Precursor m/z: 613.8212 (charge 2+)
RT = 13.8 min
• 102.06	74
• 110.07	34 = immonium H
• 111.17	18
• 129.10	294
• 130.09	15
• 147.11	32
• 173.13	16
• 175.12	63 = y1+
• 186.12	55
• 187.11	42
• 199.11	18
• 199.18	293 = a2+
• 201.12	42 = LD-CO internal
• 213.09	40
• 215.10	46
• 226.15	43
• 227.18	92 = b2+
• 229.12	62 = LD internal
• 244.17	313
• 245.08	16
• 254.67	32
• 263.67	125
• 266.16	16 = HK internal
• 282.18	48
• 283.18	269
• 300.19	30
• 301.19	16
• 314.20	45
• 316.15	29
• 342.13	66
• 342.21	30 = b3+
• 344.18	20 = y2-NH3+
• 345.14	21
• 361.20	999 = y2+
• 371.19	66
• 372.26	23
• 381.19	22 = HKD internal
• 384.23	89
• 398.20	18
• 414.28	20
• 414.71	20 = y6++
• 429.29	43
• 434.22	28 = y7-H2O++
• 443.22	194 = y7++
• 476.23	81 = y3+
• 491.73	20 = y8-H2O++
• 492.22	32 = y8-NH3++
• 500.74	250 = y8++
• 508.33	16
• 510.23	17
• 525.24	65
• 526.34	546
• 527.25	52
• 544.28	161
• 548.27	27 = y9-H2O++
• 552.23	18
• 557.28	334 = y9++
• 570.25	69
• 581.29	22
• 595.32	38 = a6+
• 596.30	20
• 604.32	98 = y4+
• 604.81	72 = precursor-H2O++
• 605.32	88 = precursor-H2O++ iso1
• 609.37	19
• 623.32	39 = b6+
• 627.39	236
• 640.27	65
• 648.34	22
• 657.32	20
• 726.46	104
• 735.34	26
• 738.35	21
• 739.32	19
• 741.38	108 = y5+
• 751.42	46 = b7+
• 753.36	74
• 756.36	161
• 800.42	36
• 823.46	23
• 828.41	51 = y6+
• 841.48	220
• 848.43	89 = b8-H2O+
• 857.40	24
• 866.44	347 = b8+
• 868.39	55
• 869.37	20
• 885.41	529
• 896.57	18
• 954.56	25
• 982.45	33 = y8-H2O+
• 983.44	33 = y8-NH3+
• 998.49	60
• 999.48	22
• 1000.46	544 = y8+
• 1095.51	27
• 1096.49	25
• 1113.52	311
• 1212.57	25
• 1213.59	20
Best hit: ILDGSHKDWR
Conf.: 0.99
Could also be: none
Calculated monoisotopic mass: 1225.6204 Da; Mass error: +6.1 ppm; Bond coverage: 9 of 9; From protein: Glyceraldehyde-3-phosphate dehydrogenase (gap, A0A4P6HKA0); Residues: 185-194; Observed mass: 1225.628 Da
Looks chimeric with: KATNEPDEIDVTPGKPK, charge 3, m/z 613.66; its peaks: 147.11 y1+; 244.17 y2+; 301.19 b3+; 372.26 y3+; 429.29 y4+; 526.34 y5+; 544.28 b5+; 627.39 y6+; 726.46 y7+; 756.36 b7+; 841.48 y8+; 954.56 y9+; 1113.52 b10+

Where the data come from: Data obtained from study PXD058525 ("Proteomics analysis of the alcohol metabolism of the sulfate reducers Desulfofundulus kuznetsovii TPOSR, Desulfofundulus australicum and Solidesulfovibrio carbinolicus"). The sample: material: cells; genotype: wild type; treatment: electron donor: methanol; dose: 20 mM; medium: sulfate basal medium with cobalt and vitamin B12; time: mid-exponential phase. Digestion was done with trypsin. Note that the data were acquired on Orbitrap Exploris 480 with HCD fragmentation.